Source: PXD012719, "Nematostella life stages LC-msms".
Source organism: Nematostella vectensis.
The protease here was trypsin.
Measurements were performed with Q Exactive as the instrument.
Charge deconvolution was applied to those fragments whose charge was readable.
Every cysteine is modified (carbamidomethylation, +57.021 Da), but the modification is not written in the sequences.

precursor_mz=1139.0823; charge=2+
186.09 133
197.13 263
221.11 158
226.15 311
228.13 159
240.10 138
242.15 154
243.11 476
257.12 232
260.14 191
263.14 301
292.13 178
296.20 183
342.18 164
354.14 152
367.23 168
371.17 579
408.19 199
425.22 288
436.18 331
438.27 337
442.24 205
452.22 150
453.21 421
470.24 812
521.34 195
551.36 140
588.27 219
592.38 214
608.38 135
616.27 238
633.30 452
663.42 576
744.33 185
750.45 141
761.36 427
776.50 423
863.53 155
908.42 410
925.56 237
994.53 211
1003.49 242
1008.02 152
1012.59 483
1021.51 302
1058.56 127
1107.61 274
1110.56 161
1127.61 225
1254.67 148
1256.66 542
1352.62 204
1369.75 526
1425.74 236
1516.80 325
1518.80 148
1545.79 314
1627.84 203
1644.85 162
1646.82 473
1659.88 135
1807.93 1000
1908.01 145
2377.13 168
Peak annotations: 186.09 [internal-GQ], 197.13 [internal-PV], 226.15 [internal-PK], 228.13 [internal-QV], 242.15 [internal-VAA], 243.11 [b3], 257.12 [internal-QQ], 263.14 [y2], 292.13 [internal-YQ], 296.20 [internal-PVV], 354.14 [b4-17], 367.23 [internal-PVVA], 371.17 [b4], 438.27 [internal-PVVAA], 442.24 [a5], 452.22 [b5-18], 453.21 [b5-17], 470.24 [b5], 521.34 [internal-PKPVV], 551.36 [internal-PVVAAI], 592.38 [internal-PKPVVA], 616.27 [b6-17], 633.30 [b6], 744.33 [b7-17], 761.36 [b7], 908.42 [b8], 925.56 [y9], 1003.49 [b9-18], 1008.02 [b19^2+], 1012.59 [y10], 1021.51 [b9], 1110.56 [y20^2+], 1127.61 [y11], 1256.66 [y12], 1352.62 [b12], 1369.75 [y13], 1516.80 [y14], 1627.84 [y15-17], 1644.85 [y15], 1807.93 [y16]
Possible sequences:
1. GGQQVYQFLEDSPKPVVAAIM | 99%
Modified residues: none | Elemental formula: C103H161N25O31S | Theoretical neutral mass: 2276.1511 Da | Share of listed intensity explained: 69% | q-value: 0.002 | Precursor neutral mass: 2276.150 Da | Termini: one end was not made by the enzyme | Order not fixed by the main ion series: G2-Q3, P13-A19, I20-M21